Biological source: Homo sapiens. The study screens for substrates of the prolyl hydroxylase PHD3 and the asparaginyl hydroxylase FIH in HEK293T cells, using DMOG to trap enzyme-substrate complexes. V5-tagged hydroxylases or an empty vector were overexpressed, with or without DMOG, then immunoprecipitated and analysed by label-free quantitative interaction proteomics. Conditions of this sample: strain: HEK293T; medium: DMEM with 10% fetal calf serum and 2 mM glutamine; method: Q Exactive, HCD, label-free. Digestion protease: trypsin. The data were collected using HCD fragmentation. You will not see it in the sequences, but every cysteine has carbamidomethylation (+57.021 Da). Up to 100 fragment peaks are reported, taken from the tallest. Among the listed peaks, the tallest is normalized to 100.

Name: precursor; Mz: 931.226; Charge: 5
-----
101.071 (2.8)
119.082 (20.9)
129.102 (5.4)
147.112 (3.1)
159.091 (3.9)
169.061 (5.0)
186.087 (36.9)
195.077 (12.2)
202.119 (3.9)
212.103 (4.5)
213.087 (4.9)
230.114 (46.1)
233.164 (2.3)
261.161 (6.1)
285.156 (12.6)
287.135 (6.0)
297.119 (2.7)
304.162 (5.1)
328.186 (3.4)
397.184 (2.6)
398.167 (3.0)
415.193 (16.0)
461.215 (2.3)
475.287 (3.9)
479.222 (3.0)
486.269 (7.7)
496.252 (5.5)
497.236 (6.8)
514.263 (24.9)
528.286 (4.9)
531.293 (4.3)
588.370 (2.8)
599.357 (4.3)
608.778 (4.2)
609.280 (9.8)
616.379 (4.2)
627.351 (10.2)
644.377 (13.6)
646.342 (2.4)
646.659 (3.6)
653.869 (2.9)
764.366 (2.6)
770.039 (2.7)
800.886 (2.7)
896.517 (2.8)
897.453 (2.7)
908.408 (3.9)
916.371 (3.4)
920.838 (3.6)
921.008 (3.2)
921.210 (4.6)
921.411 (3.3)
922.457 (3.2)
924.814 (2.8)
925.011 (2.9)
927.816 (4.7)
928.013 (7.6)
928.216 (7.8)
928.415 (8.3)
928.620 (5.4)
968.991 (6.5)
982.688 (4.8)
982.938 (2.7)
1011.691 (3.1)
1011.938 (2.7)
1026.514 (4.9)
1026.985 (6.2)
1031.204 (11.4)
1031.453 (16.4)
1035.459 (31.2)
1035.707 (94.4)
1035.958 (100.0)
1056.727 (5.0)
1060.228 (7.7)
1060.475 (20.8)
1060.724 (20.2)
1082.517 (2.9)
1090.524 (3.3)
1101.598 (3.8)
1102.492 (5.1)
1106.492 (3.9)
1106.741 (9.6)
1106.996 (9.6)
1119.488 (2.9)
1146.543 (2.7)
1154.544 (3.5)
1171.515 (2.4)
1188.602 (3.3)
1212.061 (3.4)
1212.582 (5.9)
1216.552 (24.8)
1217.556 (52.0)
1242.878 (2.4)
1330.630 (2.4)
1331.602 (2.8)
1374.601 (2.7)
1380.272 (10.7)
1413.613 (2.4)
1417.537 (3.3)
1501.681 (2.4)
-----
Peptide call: TQGQVPDSLTDDREEEENWDQQDGSHFSDQSDKFLLSLQK [very likely]
Mods: none
Chemical formula: C196H295N55O77
Theoretical neutral mass: 4651.0859 Da
Share of listed intensity explained: 27%
Source protein: Histone-lysine N-methyltransferase SETD2 (SETD2, Q9BYW2)
Residues: 1323-1362
Taxon: Homo sapiens
Precursor neutral mass: 4651.094 Da
Order taken from the database: T1-Q2, P6-L9, T10-W19, G24-D29, Q30-L35, S37-Q39
Peak annotations:
immonium Q 101.071
y1-H2O 129.102
y1 147.112
immonium W 159.091
a2 202.119
b2-H2O 212.103
b2-NH3 213.087
b2 230.114
int. GQV 285.156
b3 287.135
b4-H2O 397.184
b4-NH3 398.167
b4 415.193
y4 475.287
a5 486.269
b5-H2O 496.252
b5-NH3 497.236
b5 514.263
y5 588.370
y17^3 646.342
y11^2 653.869
y20^3 770.039
precursor-NH3^5 927.816
precursor-NH3^5 M+1 928.013
precursor-NH3^5 M+2 928.216
precursor-NH3^5 M+3 928.415
y17^2 968.991
y18^2 1026.514
y19^2 1090.524
b19-H2O^2 1106.492
b19-H2O^2 M+1 1106.996
y20^2 1154.544
y21^2 1212.061
y31^3 1242.878
y35^3 1380.272